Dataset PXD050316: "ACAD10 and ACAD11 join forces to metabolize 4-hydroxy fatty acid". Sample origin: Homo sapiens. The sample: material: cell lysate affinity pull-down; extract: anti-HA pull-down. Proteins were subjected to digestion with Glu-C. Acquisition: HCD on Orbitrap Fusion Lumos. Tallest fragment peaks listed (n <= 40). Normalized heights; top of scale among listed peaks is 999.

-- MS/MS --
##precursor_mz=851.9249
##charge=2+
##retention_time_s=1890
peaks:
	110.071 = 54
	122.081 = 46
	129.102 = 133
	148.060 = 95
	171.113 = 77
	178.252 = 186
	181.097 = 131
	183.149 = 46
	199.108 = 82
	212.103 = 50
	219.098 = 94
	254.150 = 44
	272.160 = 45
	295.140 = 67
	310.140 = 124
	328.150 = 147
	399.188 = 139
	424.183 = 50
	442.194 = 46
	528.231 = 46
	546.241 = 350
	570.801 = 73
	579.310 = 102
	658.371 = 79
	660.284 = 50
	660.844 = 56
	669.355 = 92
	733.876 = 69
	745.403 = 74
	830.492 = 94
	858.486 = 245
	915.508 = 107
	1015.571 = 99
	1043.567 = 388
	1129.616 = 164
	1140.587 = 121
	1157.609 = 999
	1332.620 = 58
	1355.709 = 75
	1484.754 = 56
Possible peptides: {"LGTVMRSLGQNPTEAE": "confident"}
Modifications: none; Mass error: -0.2 ppm; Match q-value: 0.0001; Precursor neutral mass: 1701.835 Da; Order not fixed by the main ion series: L1-G2, M5-R6, P12-T13
Peak annotations: 148.06 = y1; 171.11 = b2; 181.10 = PT-H2O internal; 199.11 = PT internal; 212.10 = NP internal; 219.10 = y2; 254.15 = b3-H2O; 272.16 = b3; 310.14 = PTE-H2O internal; 328.15 = PTE internal; 399.19 = PTEA internal; 442.19 = NPTE internal; 528.23 = y5-H2O; 546.24 = y5; 570.80 = b11-NH3 2+; 579.31 = b11 2+; 658.37 = b6; 660.28 = y6; 669.36 = b13-H2O 2+; 733.88 = b14-H2O 2+; 745.40 = b7; 830.49 = a8; 858.49 = b8; 915.51 = b9; 1015.57 = a10; 1043.57 = b10; 1129.62 = a11; 1140.59 = b11-NH3; 1157.61 = b11; 1332.62 = y12; 1355.71 = b13; 1484.75 = b14